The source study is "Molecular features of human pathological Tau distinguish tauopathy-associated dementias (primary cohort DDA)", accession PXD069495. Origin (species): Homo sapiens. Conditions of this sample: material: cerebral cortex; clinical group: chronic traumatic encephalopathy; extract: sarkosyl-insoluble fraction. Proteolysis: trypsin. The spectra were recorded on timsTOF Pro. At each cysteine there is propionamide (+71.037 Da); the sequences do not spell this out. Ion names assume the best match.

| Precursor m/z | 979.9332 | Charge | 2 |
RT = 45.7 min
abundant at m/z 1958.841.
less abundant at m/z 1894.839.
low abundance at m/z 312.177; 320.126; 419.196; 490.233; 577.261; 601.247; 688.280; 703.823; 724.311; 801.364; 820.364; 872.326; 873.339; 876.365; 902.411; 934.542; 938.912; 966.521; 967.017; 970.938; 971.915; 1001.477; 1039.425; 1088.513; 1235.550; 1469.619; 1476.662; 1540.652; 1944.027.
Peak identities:
- 312.18: y2
- 601.25: y4
- 688.28: y5
- 801.36: y6
- 902.41: y7
- 1001.48: y8
- 1088.51: y9
- 1235.55: y10
- 1469.62: y12
- 1540.65: y13
- 820.36: y14++
- 320.13: b3
- 419.20: b4
- 490.23: b5
- 577.26: b6
- 1476.66: y13-CH4SO
- 1039.43: b10-H2O
- 1958.84: parent
Possible identities:
1) GFDVASM[+15.9949]M[+15.9949]SVTLSCDHR 99%
Formula: C79H127N23O29S3; Error: +9.5 ppm; Intensity explained: 80%; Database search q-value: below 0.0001; Protein: Dihydrolipoyllysine-residue acetyltransferase component of pyruvate dehydrogenase complex, mitochondrial (DLAT, P10515); Protein positions: 605-621